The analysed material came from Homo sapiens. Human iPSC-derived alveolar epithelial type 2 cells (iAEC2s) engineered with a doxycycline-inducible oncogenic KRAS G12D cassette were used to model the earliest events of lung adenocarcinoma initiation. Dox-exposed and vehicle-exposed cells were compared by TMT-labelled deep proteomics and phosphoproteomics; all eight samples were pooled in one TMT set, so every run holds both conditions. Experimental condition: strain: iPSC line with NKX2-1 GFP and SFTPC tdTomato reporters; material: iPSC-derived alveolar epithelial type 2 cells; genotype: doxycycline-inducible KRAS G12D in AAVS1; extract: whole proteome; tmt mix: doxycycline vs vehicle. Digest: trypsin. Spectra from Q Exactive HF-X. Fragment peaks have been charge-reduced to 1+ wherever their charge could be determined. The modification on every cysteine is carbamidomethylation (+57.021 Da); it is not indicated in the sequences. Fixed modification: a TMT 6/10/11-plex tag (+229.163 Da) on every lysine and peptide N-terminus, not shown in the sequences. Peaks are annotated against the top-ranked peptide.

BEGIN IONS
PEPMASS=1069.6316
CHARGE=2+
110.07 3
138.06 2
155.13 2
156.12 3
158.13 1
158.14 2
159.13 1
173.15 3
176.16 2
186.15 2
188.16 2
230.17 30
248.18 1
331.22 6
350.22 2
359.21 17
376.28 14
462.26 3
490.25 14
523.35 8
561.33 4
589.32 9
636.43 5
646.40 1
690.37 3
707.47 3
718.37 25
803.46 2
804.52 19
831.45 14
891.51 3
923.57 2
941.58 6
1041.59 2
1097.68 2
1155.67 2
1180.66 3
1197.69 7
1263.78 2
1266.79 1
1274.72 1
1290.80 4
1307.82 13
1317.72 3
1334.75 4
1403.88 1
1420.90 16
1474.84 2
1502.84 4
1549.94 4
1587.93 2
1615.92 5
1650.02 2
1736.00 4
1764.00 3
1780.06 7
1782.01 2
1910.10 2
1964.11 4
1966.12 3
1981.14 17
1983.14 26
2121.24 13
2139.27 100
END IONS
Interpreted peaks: 230.17 is whole tag, 718.37 is b4, 804.52 is y5, 359.21 is b1, 1420.90 is y10, 831.45 is b5, 376.28 is y1, 490.25 is b2, 1307.82 is y9, 589.32 is b3, 523.35 is y2, 1197.69 is b8, 1780.06 is y13, 331.22 is a1, 941.58 is y6, 636.43 is y3, 1615.92 is b12, 1290.80 is y9-NH3, 1549.94 is y11, 1334.75 is b9, 561.33 is a3, 1502.84 is b11, 110.07 is imm(H), 690.37 is a4, 462.26 is a2, 1180.66 is b8-NH3, 707.47 is y4, 1317.72 is b9-NH3, 1097.68 is y7, 1474.84 is a11, 803.46 is a5, 1041.59 is b7, 1587.93 is a12, 1403.88 is y10-NH3
Proposed peptide: EMVELPLRHPALFK
ID confidence: 0.99
Chemical formula: C94[13C]8H166N22[15N]2O23S | Theoretical neutral mass: 2137.2487 Da | Explained intensity: 55% | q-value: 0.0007 | Protein's organism: Homo sapiens | Residues the ladder does not order: P6-L7